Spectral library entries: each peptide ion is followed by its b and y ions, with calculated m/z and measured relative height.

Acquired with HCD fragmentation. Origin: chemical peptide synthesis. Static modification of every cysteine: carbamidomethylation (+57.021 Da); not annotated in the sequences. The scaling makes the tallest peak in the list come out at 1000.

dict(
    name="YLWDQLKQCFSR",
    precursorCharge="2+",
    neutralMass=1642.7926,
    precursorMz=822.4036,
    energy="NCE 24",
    Mz=np.array([175.119, 262.151, 277.155, 409.219, 463.234, 533.777, 569.250, 578.261, 591.290, 684.330, 697.309, 706.320, 740.872, 819.404, 825.404, 938.488, 947.499, 1066.546, 1075.557, 1181.573, 1367.652, 1382.656]),
    intensity=np.array([66, 54, 125, 45, 48, 92, 167, 140, 117, 1000, 354, 94, 154, 177, 353, 174, 62, 206, 60, 183, 121, 14]),
    label=["y_1", "y_2", "b_2", "y_3", "b_3", "y_8²⁺", "y_4", "b_4", "y_9²⁺", "y_10²⁺", "y_5", "b_5", "y_11²⁺", "b_6", "y_6", "y_7", "b_7", "y_8", "b_8", "y_9", "y_10", "b_10"]
)

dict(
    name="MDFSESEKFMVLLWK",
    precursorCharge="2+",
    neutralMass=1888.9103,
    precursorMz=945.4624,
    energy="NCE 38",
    Mz=np.array([147.113, 247.075, 333.192, 394.143, 446.276, 481.175, 559.360, 610.218, 658.429, 789.469, 822.429, 826.292, 936.538, 1101.456, 1232.496, 1331.565]),
    intensity=np.array([482, 961, 1000, 202, 221, 83, 193, 72, 51, 82, 55, 57, 54, 283, 189, 108]),
    label=["y_1", "b_2", "y_2", "b_3", "y_3", "b_4", "y_4", "b_5", "y_5", "y_6", "y_13²⁺", "b_7", "y_7", "b_9", "b_10", "b_11"]
)

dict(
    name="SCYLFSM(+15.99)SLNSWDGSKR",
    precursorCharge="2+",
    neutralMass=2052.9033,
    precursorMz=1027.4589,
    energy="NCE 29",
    Mz=np.array([175.119, 248.070, 411.133, 447.267, 524.217, 562.294, 671.286, 692.320, 748.374, 765.854, 822.396, 835.406, 903.928, 949.449, 1062.533, 1149.565, 1296.600, 1383.632, 1530.701]),
    intensity=np.array([274, 393, 1000, 667, 352, 324, 178, 152, 257, 181, 263, 377, 142, 670, 280, 452, 233, 790, 501]),
    label=["y_1", "b_2", "b_3", "y_4", "b_4", "y_5", "b_5", "y_12²⁺", "y_6", "y_13²⁺", "y_14²⁺", "y_7", "y_15²⁺", "y_8", "y_9", "y_10", "y_11", "y_12", "y_13"]
)

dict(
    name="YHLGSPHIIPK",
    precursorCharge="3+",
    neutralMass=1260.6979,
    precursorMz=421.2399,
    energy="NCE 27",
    Mz=np.array([147.113, 244.166, 301.130, 304.200, 328.164, 352.726, 357.250, 396.242, 396.693, 414.214, 424.753, 453.235, 470.334, 471.235, 481.295, 509.777, 549.825, 558.267, 607.393, 655.320, 704.445, 791.477, 792.379, 848.499, 905.463, 961.583, 1018.547]),
    intensity=np.array([186, 838, 1000, 73, 19, 295, 174, 96, 714, 180, 235, 444, 162, 16, 463, 220, 118, 107, 73, 73, 143, 33, 129, 132, 22, 7, 16]),
    label=["y_1", "y_2", "b_2", "y_5²⁺", "b_6²⁺", "y_6²⁺", "y_3", "y_7²⁺", "b_7²⁺", "b_3", "y_8²⁺", "b_8²⁺", "y_4", "b_4", "y_9²⁺", "b_9²⁺", "y_10²⁺", "b_5", "y_5", "b_6", "y_6", "y_7", "b_7", "y_8", "b_8", "y_9", "b_9"]
)

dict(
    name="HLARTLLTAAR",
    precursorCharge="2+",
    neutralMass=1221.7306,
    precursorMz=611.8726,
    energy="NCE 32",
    Mz=np.array([175.119, 251.150, 322.187, 403.256, 418.241, 453.780, 478.288, 486.801, 489.298, 524.817, 543.343, 644.409, 745.457, 805.504, 906.552, 977.589, 1048.626]),
    intensity=np.array([1000, 667, 84, 61, 68, 155, 138, 127, 237, 165, 67, 95, 289, 151, 77, 202, 411]),
    label=["y_1", "b_2", "b_3", "b_7²⁺", "y_4", "b_8²⁺", "b_4", "y_9²⁺", "b_9²⁺", "b_10²⁺", "y_10²⁺", "y_6", "y_7", "b_7", "b_8", "b_9", "b_10"]
)